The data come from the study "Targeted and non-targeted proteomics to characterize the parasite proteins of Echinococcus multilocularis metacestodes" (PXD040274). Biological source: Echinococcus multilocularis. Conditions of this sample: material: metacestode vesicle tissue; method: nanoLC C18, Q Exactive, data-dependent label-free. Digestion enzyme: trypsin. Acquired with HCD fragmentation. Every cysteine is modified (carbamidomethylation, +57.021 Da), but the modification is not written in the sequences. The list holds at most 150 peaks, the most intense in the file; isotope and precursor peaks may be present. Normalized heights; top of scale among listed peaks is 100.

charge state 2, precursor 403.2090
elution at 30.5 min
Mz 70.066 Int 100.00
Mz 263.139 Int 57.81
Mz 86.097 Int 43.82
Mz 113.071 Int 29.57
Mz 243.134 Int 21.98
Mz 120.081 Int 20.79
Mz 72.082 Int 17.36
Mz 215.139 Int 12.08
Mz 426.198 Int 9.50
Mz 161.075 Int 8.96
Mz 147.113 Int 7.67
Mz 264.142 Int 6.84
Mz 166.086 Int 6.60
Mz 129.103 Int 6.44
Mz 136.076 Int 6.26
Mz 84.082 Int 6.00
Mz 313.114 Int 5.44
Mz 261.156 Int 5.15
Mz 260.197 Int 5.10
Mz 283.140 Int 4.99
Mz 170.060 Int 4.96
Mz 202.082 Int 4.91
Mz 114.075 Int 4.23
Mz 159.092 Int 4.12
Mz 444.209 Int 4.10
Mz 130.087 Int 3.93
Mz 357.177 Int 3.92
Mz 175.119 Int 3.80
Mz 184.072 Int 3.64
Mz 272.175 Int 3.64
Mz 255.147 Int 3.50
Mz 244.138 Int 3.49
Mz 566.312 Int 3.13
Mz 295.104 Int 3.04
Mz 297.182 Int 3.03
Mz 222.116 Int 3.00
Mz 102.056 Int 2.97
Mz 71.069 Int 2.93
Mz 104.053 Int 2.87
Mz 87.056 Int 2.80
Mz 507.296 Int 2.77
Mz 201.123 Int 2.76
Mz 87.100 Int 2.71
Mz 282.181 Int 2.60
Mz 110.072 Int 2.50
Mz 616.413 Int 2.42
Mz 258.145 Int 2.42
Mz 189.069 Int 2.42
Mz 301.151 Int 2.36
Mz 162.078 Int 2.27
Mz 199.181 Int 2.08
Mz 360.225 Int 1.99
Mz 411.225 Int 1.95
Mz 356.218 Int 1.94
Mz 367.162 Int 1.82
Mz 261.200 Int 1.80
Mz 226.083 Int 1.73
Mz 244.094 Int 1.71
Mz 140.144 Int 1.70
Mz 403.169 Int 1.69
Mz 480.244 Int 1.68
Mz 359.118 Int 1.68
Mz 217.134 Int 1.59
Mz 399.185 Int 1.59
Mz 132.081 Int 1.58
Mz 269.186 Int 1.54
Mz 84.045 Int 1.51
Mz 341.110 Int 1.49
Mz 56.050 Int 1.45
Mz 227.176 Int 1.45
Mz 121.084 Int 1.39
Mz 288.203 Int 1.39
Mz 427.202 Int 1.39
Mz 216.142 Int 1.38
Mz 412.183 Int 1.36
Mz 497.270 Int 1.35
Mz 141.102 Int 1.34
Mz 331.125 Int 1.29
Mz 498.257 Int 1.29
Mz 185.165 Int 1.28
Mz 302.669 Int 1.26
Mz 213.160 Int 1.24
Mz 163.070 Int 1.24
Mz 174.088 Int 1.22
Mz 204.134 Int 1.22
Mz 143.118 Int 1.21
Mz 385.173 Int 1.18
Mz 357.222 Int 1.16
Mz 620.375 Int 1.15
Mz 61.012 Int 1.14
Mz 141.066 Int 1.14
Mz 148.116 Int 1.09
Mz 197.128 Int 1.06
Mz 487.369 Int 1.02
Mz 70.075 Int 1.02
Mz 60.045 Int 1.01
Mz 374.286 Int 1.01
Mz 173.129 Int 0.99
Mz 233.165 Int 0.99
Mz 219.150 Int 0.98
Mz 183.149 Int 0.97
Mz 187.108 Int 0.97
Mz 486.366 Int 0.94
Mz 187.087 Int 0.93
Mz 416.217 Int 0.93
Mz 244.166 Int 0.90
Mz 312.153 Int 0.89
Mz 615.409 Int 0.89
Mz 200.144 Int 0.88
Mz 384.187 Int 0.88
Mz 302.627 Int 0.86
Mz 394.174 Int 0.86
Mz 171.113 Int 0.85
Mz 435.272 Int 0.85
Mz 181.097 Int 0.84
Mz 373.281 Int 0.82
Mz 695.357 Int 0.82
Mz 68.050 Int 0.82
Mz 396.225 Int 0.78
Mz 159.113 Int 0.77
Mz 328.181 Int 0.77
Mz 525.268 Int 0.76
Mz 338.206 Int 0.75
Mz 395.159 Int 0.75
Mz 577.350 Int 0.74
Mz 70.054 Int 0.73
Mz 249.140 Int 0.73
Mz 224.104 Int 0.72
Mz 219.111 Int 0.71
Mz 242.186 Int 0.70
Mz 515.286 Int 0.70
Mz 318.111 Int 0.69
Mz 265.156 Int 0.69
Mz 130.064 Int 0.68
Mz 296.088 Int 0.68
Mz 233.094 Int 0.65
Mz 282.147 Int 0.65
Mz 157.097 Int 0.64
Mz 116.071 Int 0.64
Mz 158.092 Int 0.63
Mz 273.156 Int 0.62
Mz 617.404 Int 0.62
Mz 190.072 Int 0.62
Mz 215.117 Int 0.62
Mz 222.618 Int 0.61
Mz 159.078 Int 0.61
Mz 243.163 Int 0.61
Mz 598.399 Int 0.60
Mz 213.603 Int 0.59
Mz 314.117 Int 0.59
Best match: LENSVPF (prob. 95%)
Modifications: none; Chemical formula: C37H56N8O12; Share of listed intensity explained: 61%; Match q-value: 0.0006
Annotation: 70.066 = immonium P, 263.139 = y2, 86.097 = immonium L/I, 243.134 = b2, 120.081 = immonium F, 72.082 = immonium V, 215.139 = a2, 426.198 = b4-H2O, 264.142 = y2 isotope, 166.086 = y1, 313.114 = internal-ENS-H2O, 283.140 = internal-NSV-H2O, 202.082 = internal-NS, 444.209 = b4, 357.177 = b3, 184.072 = internal-NS-H2O, 244.138 = b2 isotope, 102.056 = immonium E, 71.069 = immonium P isotope, 87.056 = immonium N, 87.100 = immonium L/I isotope, 301.151 = internal-NSV, 226.083 = internal-EN-H2O, 244.094 = internal-EN, 84.045 = immonium E-H2O, 121.084 = immonium F isotope, 427.202 = b4-H2O isotope, 216.142 = a2 isotope, 331.125 = internal-ENS, 174.088 = internal-NS-CO, 197.128 = internal-VP, 60.045 = immonium S, 187.108 = internal-SV, 416.217 = a4, 159.113 = internal-SV-CO, 525.268 = b5-H2O, 314.117 = internal-ENS-H2O isotope
Likely co-fragmented peptide: GMELLLK/2 at m/z 402.24, with 147.113 = y1, 189.069 = b2, 260.197 = y2, 318.111 = b3, 373.281 = y3, 486.366 = y4, 615.409 = y5